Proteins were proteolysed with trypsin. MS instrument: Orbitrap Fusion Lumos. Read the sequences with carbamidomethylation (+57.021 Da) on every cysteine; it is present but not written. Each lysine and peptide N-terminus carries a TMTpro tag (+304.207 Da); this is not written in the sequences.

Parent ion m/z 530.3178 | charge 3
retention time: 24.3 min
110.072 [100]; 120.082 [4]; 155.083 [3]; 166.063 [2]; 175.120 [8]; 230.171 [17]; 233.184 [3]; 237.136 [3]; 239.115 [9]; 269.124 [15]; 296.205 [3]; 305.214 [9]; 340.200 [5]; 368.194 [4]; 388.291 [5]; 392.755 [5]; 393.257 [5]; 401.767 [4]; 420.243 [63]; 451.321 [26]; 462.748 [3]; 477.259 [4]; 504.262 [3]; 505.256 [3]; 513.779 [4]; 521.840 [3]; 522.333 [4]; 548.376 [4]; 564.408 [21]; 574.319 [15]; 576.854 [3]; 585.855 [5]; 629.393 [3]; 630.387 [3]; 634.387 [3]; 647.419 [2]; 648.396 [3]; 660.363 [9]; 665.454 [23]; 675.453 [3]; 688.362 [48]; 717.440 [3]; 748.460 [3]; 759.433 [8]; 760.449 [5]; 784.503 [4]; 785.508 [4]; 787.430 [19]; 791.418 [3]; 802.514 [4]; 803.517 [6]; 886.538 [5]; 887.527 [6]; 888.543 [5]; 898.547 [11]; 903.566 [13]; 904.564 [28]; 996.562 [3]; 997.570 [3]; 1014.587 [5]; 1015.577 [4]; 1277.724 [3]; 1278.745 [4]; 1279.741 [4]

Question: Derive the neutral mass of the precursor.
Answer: 1587.932 Da, found by subtracting 1.00728 from the m/z and multiplying the difference by 3.

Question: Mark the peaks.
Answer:
* 110.072 = H immonium
* 155.083 = int(PG)
* 237.136 = int(VH)
* 239.115 = int(HT)
* 269.124 = int(PGN)
* 305.214 = tag ion
* 368.194 = int(PGNV)
* 392.755 = y4-H2O++
* 420.243 = b1
* 451.321 = y1
* 462.748 = b6++
* 504.262 = b7-H2O++
* 505.256 = int(PGNVH)
* 564.408 = y2
* 574.319 = b3
* 660.363 = a4
* 665.454 = y3
* 688.362 = b4
* 759.433 = a5
* 784.503 = y4-H2O
* 785.508 = y4-H2O M+1
* 787.430 = b5
* 802.514 = y4

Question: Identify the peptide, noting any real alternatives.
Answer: DPGNVHTLK
Reliability: confident

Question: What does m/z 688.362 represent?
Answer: mz=688.362; ion=b4; description=the first 4 residues (DPGN), charge 1+